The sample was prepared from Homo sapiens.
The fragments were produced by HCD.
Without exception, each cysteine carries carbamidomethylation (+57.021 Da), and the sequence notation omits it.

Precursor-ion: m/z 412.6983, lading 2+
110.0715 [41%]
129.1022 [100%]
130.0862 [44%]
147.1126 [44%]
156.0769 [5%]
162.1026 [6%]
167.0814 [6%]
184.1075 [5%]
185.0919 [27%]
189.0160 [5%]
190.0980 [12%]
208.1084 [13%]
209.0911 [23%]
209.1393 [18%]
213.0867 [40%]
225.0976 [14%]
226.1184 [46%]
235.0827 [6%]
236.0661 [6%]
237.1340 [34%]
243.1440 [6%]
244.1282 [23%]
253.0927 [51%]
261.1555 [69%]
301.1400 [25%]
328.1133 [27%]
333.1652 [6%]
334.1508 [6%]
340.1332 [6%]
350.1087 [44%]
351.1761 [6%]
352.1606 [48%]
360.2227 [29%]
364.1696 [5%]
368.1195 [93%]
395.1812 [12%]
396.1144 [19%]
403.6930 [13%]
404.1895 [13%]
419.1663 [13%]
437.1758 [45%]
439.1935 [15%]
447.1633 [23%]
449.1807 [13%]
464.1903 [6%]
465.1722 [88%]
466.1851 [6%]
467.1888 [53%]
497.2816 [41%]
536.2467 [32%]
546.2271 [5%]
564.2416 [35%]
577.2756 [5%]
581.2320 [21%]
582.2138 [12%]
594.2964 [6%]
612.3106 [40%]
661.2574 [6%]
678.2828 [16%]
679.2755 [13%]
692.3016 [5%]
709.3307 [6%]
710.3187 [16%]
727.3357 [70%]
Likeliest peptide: PN[Deamidated]DHVNK
Estimated confidence: high, 99%
PTMs: deamidation on N2; Calculated monoisotopic mass: 823.3824 Da; Intensity explained: 75%; Bond coverage: 6 of 6; From protein: Fumarate hydratase, mitochondrial (FH, P07954); Protein positions: 177-183; Protein's organism: Homo sapiens; Measured neutral mass: 823.382 Da; Order not fixed by the main ion series: none
Fragment assignments: 147.1126 [y1], 261.1555 [y2], 360.2227 [y3], 497.2816 [y4], 612.3106 [y5], 727.3357 [y6], 364.1696 [y6++], 213.0867 [b2], 328.1133 [b3], 465.1722 [b4], 564.2416 [b5], 678.2828 [b6], 129.1022 [y1-H2O], 130.0862 [y1-NH3], 243.1440 [y2-H2O], 244.1282 [y2-NH3], 594.2964 [y5-H2O], 709.3307 [y6-H2O], 447.1633 [b4-H2O], 546.2271 [b5-H2O], 661.2574 [b6-NH3], 185.0919 [a2], 437.1758 [a4], 536.2467 [a5], 403.6930 [precursor-H2O++], 209.1393 [internal-HV-CO], 225.0976 [internal-DH-CO], 237.1340 [internal-HV], 253.0927 [internal-DH], 351.1761 [internal-HVN], 352.1606 [internal-DHV], 368.1195 [internal-N[Deamidated]DH], 467.1888 [internal-N[Deamidated]DHV], 110.0715 [Imm-H]